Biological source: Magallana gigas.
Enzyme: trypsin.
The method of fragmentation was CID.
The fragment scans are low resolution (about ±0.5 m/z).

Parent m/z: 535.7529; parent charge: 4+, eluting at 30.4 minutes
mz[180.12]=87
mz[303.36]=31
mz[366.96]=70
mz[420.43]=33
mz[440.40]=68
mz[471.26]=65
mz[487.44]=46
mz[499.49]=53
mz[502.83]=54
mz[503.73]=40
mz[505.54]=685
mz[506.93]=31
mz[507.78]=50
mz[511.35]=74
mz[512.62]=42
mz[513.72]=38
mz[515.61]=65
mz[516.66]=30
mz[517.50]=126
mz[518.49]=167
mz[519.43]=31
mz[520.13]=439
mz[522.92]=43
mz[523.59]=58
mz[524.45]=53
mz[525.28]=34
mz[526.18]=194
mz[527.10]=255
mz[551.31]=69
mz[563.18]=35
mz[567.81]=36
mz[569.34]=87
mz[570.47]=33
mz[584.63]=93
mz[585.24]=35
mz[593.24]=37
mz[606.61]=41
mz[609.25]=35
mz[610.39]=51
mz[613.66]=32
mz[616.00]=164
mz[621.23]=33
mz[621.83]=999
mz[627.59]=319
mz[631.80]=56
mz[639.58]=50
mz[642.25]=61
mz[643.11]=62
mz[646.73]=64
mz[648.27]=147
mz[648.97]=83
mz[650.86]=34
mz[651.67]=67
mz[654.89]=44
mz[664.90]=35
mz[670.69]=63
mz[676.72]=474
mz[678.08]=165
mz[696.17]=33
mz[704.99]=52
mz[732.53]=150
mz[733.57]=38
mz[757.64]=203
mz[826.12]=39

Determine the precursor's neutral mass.
Neutral mass: 2138.982 Da; formula: (m/z − 1.00728) × 4.

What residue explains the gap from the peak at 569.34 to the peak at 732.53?
The spacing comes out at 163.19. That corresponds to tyrosine (Y), residue mass 163.06.

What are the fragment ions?
303.36 y2, 440.40 y3, 569.34 y4, 732.53 y5, 757.64 y12 2+, 505.54 y12 3+, 826.12 y13 2+, 676.72 y16 3+, 520.13 b9 2+, 584.63 b10 2+, 648.27 b11 2+, 627.59 y15 3+ or b5, 570.47 y4 13C, 733.57 y5 13C

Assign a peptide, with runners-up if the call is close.
LM[Oxidation]QTHPDQAEQIYEHQR
How sure: very high

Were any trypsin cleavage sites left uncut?
Zero missed sites.